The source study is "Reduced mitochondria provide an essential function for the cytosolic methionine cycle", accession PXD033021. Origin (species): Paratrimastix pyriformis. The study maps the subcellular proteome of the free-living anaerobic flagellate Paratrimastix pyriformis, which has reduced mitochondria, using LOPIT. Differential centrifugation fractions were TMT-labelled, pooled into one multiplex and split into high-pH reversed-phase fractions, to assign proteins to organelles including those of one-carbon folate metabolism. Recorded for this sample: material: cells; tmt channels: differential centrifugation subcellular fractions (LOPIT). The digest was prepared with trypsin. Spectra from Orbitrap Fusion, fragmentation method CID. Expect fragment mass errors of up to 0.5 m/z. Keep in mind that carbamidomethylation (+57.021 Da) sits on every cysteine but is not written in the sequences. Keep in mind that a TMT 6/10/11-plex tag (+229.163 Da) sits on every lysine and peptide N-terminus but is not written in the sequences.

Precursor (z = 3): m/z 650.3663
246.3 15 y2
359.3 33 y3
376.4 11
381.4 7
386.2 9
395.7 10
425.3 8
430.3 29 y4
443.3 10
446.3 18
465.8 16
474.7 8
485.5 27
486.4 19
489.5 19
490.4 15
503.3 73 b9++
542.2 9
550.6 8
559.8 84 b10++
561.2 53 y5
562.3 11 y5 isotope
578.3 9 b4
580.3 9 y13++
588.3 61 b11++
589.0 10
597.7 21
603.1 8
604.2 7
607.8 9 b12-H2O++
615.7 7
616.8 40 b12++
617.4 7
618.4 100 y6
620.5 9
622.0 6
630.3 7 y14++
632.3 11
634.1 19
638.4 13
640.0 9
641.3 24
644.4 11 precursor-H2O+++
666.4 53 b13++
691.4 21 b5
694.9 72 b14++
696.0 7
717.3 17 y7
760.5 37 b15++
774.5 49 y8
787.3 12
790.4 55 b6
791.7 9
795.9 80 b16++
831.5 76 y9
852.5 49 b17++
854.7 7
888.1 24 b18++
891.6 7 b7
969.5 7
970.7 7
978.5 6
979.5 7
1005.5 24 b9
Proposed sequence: GGAYLVTGGLGGVGMAIAR - 99%
Chemical formula: C83[13C]4H146N23[15N]O24S
Theoretical neutral mass: 1948.0767 Da
Mass error: +0.2 ppm
Bond coverage: 14 of 18
Protein match: Narbonolide/10-deoxymethynolide synthase PikA1 (PAPYR_8948, A0ABQ8U9J5)
Taxon: Paratrimastix pyriformis
Neutral mass: 1948.077 Da
Cleavage: one end was not made by the enzyme
Order not fixed by the main ion series: G1-Y4